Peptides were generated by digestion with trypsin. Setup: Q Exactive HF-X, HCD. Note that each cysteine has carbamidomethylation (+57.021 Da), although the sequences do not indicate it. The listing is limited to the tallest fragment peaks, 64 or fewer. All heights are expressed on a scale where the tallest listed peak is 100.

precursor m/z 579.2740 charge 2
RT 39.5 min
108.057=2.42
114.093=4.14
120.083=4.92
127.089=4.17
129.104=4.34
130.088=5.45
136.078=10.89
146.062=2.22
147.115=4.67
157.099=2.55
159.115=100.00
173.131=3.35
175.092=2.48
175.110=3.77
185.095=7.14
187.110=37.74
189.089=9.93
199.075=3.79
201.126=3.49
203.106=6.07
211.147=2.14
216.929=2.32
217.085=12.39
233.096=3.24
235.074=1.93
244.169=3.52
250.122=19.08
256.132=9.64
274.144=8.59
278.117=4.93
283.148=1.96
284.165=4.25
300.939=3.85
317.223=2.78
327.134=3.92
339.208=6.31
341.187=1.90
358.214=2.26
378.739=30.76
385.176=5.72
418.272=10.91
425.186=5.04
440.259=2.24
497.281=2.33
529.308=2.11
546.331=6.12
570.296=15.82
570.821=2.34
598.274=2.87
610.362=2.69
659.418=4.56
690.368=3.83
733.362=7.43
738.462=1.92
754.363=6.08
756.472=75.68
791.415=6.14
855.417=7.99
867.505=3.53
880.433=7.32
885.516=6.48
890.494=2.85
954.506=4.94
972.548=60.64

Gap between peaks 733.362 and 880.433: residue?
The residue matching the gap of 147.071 is phenylalanine (F), residue mass 147.068.

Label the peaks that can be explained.
147.12 y(1), 244.17 y(2), 358.21 y(3), 570.30 y(5), 733.36 y(6), 880.43 y(7), 278.12 b(2), 425.19 b(3), 129.10 y(1)-H2O, 130.09 y(1)-NH3, 341.19 y(3)-NH3, 250.12 a(2), 120.08 F immonium, 136.08 Y immonium

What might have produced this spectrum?
NYFYPDNPK
Posterior probability: 99%